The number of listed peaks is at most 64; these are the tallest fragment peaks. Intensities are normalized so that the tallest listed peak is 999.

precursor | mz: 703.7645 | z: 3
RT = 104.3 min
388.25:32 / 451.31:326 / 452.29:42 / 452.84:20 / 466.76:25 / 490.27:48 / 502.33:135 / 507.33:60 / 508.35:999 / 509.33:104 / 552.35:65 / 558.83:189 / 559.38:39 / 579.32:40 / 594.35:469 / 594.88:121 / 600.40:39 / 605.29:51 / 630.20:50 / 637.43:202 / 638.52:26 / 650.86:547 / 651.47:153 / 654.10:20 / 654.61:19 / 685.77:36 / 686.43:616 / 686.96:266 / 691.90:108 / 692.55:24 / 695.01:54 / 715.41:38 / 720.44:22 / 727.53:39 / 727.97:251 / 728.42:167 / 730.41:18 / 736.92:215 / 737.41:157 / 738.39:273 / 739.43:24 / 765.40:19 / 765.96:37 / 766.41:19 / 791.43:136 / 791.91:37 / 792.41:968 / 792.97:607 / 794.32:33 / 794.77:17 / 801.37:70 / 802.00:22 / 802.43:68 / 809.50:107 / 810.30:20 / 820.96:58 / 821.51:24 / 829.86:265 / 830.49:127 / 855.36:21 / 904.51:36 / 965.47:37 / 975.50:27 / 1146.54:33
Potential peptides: {"(+304.21)-TTVAAALALALATEGK(+304.21)": "probable, 90%"}
Chemical formula: C82[13C]14H167N19[15N]4O28; Theoretical neutral mass: 2108.2702 Da; Error: +0.7 ppm; Intensity explained: 67%; Backbone bonds with an ion: 9 of 15; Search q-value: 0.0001; Observed mass: 2108.272 Da
Ion assignments: y1 at 451.31; y2 at 508.35; y3 at 637.43; y4 at 738.39; y5 at 809.50; b2 at 507.33; b8 2+ at 502.33; b9 2+ at 558.83; b10 2+ at 594.35; b11 2+ at 650.86; b12 2+ at 686.43; b13 2+ at 736.92; b15 2+ at 829.86; y5-H2O at 791.43; b13-H2O 2+ at 727.97; b15-H2O 2+ at 820.96; y5-NH3 or b14-H2O 2+ at 792.41; y1 isotope at 452.29; y2 isotope at 509.33; y3 isotope at 638.52; y4 isotope at 739.43

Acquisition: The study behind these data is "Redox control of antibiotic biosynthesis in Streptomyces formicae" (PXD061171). The material is from Streptomyces formicae. Experimental condition: material: whole-cell biomass; medium: SFM agar; time: 5 days growth. The digesting enzyme was trypsin. The peptide ions were fragmented by CID; the mass spectrometer was Orbitrap Eclipse. Expect fragment mass errors of up to 0.5 m/z.